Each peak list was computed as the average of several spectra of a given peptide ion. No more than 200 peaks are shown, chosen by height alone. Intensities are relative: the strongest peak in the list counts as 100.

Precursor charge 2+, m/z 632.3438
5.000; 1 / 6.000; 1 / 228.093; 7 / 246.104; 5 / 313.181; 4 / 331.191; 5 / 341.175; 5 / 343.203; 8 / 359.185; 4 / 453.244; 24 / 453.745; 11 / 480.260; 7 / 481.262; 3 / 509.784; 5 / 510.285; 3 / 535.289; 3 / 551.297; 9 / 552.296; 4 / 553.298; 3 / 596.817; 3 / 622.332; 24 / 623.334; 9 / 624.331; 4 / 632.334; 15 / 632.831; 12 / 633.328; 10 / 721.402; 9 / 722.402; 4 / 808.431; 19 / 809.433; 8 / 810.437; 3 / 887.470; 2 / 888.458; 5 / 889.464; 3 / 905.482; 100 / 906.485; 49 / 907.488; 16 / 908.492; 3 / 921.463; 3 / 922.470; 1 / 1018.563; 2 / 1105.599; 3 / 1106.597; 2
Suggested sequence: ASSLPSVAAHPAR [confident]
Theoretical neutral mass: 1262.6731 Da | Bonds covered: 10 of 12 | Order not shown by the fragments: P11-R13
Annotation: b3-H2O 228.093 | b3 246.104 | a4 331.191 | b4-H2O 341.175 | y3 343.203 | b4 359.185 | y9^2 453.244 | y9^2 iso1 453.745 | y4 480.260 | y4 iso1 481.262 | y10^2 509.784 | y10^2 iso1 510.285 | y5 551.297 | y5 iso1 552.296 | y5 iso2 553.298 | y12^2 596.817 | y6 622.332 | y6 iso1 623.334 | y6 iso2 624.331 | p^2 632.334 | p^2 iso1 632.831 | p^2 iso2 633.328 | y7 721.402 | y7 iso1 722.402 | y8 808.431 | y8 iso1 809.433 | y8 iso2 810.437 | y9-H2O 887.470 | y9-NH3 888.458 | y9-NH3 iso1 889.464 | y9 905.482 | y9 iso1 906.485 | y9 iso2 907.488 | y9 iso3 908.492 | b10 921.463 | b10 iso1 922.470 | y10 1018.563 | y11 1105.599 | y11 iso1 1106.597

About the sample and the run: Organism(s): Zea mays. Fragmented using CID.